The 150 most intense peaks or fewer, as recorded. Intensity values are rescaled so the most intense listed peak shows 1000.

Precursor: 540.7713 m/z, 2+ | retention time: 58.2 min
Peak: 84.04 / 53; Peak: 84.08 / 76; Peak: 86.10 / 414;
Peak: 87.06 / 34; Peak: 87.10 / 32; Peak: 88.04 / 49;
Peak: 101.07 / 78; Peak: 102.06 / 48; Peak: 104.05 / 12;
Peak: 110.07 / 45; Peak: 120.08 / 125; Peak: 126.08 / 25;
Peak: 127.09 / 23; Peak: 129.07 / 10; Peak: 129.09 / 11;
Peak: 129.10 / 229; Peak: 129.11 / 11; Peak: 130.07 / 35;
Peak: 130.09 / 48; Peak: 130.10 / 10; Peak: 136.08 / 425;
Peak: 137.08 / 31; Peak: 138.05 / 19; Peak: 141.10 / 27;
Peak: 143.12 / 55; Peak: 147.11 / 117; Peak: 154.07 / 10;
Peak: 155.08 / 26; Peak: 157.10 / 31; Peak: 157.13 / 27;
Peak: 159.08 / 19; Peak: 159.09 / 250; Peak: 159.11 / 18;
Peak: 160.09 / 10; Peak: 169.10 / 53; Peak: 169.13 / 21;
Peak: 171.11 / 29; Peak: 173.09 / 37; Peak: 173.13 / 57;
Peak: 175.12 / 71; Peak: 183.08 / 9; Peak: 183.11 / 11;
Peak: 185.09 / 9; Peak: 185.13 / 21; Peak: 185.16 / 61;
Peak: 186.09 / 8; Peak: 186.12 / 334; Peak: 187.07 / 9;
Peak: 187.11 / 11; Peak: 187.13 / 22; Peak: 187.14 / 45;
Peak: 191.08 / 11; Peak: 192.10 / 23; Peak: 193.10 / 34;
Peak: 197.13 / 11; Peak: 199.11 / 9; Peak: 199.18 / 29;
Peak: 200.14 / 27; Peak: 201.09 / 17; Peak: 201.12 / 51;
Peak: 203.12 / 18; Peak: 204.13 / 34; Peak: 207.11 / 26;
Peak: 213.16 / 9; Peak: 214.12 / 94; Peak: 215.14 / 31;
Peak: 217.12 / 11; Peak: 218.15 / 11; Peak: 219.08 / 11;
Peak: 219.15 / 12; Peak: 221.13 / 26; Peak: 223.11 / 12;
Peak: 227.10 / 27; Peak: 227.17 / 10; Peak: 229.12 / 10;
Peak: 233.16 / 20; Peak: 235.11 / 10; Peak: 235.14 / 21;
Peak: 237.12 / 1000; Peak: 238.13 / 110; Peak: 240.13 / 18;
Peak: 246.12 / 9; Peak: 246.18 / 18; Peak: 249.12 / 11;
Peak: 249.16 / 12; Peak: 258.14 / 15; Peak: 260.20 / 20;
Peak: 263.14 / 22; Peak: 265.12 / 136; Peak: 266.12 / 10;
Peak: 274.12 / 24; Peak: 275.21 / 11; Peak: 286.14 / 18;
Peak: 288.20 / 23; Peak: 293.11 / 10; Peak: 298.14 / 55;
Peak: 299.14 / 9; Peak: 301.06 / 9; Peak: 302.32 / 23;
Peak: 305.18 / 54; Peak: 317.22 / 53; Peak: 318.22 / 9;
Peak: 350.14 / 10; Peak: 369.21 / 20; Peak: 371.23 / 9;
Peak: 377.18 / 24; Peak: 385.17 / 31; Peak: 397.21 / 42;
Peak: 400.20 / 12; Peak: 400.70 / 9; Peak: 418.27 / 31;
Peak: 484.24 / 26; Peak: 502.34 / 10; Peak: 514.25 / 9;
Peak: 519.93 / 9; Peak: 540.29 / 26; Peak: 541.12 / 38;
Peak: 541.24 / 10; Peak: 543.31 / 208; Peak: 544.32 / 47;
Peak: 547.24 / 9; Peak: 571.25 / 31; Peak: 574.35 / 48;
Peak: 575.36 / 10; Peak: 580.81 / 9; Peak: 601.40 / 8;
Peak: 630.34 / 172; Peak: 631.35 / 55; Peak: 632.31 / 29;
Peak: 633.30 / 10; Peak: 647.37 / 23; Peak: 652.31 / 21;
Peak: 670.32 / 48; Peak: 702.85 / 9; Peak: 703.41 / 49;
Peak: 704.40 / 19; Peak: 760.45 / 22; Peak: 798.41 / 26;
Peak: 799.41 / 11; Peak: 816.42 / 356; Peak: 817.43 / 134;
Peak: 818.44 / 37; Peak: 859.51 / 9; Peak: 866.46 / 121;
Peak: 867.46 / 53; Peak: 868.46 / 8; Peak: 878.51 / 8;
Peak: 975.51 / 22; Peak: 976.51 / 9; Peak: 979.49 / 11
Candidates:
1. TYWSPEAVK | very high
Modified residues: none | Elemental formula: C51H73N11O15 | Calculated monoisotopic mass: 1079.5288 Da | Explained intensity: 54% | Cleavages seen: 7 of 8 | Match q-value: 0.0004 | Stretches of unproven order: P5-E6
Assignments: 147.11 (y_1), 246.18 (y_2), 317.22 (y_3), 543.31 (y_5), 630.34 (y_6), 816.42 (y_7), 979.49 (y_8), 265.12 (b_2), 129.10 (y_1-18), 130.09 (y_1-17), 798.41 (y_7-18), 400.20 (y_7-17(2+)), 237.12 (a_2), 143.12 (int. AV-28), 157.10 (int. SP-28), 171.11 (int. AV), 173.09 (int. EA-28), 183.08 (int. EA-18), 185.09 (int. SP), 199.11 (int. PE-28), 201.09 (int. EA), 227.10 (int. PE), 246.12 (int. WS-28), 274.12 (int. WS), 298.14 (int. PEA), 385.17 (int. SPEA), 397.21 (int. PEAV), 84.04 (immonium E-18), 84.08 (immonium K-17), 102.06 (immonium E), 136.08 (immonium Y), 159.09 (immonium W), 137.08 (immonium Y M+1), 160.09 (immonium W M+1), 238.13 (a_2 M+1), 266.12 (b_2 M+1), 299.14 (int. PEA M+1), 318.22 (y_3 M+1), 400.70 (y_7-17(2+) M+1), 544.32 (y_5 M+1), 631.35 (y_6 M+1), 799.41 (y_7-18 M+1), 817.43 (y_7 M+1)

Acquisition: Digest: trypsin.